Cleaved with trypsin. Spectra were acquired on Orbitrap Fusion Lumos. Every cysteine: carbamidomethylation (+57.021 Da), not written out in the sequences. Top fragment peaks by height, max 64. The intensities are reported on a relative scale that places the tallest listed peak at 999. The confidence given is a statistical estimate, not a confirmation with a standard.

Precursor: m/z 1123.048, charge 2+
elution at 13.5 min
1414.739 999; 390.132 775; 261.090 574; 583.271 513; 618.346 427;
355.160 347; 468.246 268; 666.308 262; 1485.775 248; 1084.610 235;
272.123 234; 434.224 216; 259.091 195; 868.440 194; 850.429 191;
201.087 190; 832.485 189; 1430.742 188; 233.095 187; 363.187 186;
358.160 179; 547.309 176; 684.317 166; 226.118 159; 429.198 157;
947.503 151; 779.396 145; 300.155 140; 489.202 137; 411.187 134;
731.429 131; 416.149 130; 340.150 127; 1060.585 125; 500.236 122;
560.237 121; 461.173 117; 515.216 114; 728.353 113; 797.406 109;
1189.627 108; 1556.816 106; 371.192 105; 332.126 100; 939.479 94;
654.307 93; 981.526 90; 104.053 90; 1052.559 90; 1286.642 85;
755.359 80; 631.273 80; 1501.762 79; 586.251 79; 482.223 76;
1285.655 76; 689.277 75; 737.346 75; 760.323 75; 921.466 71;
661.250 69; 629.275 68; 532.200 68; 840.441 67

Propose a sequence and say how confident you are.
- MEEVAEAAPQELDTIALASEK (99%)

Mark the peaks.
104.053 is immonium M, 201.087 is int AE, 226.118 is int PQ, 233.095 is a2+, 259.091 is int EE, 261.090 is b2+, 272.123 is int AEA, 300.155 is int EVA, 340.150 is int EEV-H2O, 355.160 is int PQE, 358.160 is int EEV, 363.187 is y3+, 371.192 is int QEL, 390.132 is b3+, 429.198 is int EEVA, 434.224 is y4+, 468.246 is int PQEL, 489.202 is b4+, 547.309 is y5+, 560.237 is b5+, 583.271 is int PQELD, 618.346 is y6+, 684.317 is int PQELDT, 689.277 is b6+, 731.429 is y7+, 760.323 is b7+, 947.503 is y9+, 1060.585 is y10+, 1189.627 is y11+, 1414.739 is y13+, 1485.775 is y14+, 1556.816 is y15+

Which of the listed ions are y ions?
y3, y4, y5, y6, y7, y9, y10, y11, y13, y14 and y15.